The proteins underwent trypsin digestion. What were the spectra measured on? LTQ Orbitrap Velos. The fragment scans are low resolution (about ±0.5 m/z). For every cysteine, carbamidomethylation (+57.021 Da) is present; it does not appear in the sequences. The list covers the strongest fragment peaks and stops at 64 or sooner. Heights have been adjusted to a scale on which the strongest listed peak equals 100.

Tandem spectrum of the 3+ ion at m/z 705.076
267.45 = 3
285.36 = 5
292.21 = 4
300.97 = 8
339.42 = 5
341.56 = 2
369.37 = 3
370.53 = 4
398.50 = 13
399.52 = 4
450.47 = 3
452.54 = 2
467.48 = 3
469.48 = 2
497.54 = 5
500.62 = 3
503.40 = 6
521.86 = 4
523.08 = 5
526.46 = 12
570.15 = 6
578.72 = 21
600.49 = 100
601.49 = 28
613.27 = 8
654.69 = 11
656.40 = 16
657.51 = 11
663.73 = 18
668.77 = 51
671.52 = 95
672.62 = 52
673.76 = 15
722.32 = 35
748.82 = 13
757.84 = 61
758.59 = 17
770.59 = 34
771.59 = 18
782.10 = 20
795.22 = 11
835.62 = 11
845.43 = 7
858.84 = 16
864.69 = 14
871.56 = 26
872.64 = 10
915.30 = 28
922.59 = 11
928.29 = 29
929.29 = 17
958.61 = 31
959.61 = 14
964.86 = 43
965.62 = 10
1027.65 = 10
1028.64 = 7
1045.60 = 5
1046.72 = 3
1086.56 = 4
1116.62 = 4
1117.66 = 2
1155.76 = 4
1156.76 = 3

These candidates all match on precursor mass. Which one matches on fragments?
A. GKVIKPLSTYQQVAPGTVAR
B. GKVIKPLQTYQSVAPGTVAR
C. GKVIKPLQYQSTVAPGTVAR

C, which is GKVIKPLQYQSTVAPGTVAR. b and y ions matched: 15 for A, 17 for B and 20 for C.

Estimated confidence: high, 99%
Fragment ions: b(3) at 285.36 | y(6)++ at 300.97 | b(4) at 398.50 | b(4) M+1 at 399.52 | y(5) at 503.40 | b(5) at 526.46 | b(10)++ at 578.72 | y(6) at 600.49 | y(6) M+1 at 601.49 | b(12)-H2O++ at 663.73 | y(7) at 671.52 | b(13)++ at 722.32 | b(14)++ at 757.84 | y(8) at 770.59 | y(8) M+1 at 771.59 | y(16)++ at 858.84 | b(8) at 864.69 | y(9) at 871.56 | y(9) M+1 at 872.64 | y(17)++ at 915.30 | y(10) at 958.61 | y(10) M+1 at 959.61 | y(18)++ at 964.86 | b(9) at 1027.65 | y(11) at 1086.56 | b(10) at 1155.76 | b(10) M+1 at 1156.76